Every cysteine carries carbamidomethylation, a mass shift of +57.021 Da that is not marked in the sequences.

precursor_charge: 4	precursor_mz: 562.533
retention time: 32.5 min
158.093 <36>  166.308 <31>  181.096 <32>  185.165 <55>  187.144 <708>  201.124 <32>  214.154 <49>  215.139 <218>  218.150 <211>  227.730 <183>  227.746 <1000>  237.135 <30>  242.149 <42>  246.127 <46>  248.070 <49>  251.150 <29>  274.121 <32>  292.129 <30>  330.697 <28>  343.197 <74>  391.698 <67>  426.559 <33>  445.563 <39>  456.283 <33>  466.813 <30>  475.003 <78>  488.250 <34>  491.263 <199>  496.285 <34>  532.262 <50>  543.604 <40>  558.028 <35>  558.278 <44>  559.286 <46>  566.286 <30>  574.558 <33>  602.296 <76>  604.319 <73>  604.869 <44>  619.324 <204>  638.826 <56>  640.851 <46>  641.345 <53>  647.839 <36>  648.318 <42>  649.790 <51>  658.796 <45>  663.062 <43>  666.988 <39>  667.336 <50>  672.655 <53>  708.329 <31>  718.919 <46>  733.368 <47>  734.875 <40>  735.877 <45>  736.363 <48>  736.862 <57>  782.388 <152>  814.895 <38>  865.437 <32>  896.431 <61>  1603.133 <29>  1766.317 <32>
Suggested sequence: TLQIIHVSEADSGNYQCIAK (almost certain, 99%)
Elemental formula: C96H155N27O33S
Calculated mass: 2246.1001 Da
Intensity explained: 50%
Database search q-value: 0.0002
Precursor neutral mass: 2246.103 Da
Interpreted peaks: 187.144 a2 | 201.124 y2-NH3 | 214.154 internal-LQ-CO | 215.139 b2 | 218.150 y2 | 237.135 internal-HV | 242.149 internal-LQ | 246.127 internal-CI-CO | 251.150 internal-IH | 274.121 internal-CI | 292.129 internal-YQ | 343.197 b3 | 391.698 y6++ | 456.283 b4 | 491.263 y4 | 558.028 p-H2O++++ | 558.278 p-NH3++++ | 602.296 y5-NH3 | 604.319 b11++ | 619.324 y5 | 638.826 b12-H2O++ | 647.839 b12++ | 667.336 b13-H2O++ | 733.368 b14++ | 782.388 y6 | 814.895 b15++ | 896.431 y7

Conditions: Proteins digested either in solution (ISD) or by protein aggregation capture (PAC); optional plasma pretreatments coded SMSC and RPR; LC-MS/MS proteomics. The peptides result from digestion with trypsin. The data were collected using HCD fragmentation.